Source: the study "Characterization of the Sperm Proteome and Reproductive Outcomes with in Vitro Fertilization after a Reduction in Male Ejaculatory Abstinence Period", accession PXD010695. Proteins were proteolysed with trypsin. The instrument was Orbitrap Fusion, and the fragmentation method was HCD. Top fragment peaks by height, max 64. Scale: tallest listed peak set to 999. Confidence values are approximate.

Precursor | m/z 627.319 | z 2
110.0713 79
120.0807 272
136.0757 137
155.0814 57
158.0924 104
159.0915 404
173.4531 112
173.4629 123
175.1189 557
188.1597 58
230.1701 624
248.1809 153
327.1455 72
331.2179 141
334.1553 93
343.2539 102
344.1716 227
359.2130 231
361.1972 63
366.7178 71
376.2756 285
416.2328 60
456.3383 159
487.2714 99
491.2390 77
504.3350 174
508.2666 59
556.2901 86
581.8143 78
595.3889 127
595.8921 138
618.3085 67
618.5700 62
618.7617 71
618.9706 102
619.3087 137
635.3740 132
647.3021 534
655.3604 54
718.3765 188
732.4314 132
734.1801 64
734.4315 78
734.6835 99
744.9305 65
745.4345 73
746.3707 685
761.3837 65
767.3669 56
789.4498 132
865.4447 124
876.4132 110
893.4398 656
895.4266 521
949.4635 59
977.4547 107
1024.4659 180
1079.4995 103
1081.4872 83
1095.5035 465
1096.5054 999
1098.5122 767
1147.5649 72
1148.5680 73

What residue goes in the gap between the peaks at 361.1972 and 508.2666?
The distance between the peaks is 147.0694, which fits the residue mass of phenylalanine (F), 147.0684.

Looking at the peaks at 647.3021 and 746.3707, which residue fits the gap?
A gap of 99.0686 fits valine (V), residue mass 99.0684.

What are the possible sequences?
[TMT6plex]-EGAC[Carbamidomethyl]VFWR - 0.99

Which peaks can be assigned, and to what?
* 120.08 = imm F
* 158.09 = y1-NH3
* 159.09 = imm W
* 175.12 = y1
* 230.17 = cleaved tag
* 331.22 = a1
* 334.16 = internal FW
* 344.17 = y2-NH3
* 359.21 = b1
* 361.20 = y2
* 416.23 = b2
* 487.27 = b3
* 491.24 = y3-NH3
* 508.27 = y3
* 618.31 = precursor-H2O^2+
* 619.31 = a4
* 647.30 = b4
* 718.38 = a5
* 746.37 = b5
* 767.37 = y5
* 865.44 = a6
* 893.44 = b6
* 895.43 = y7

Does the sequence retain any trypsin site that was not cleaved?
No missed cleavages.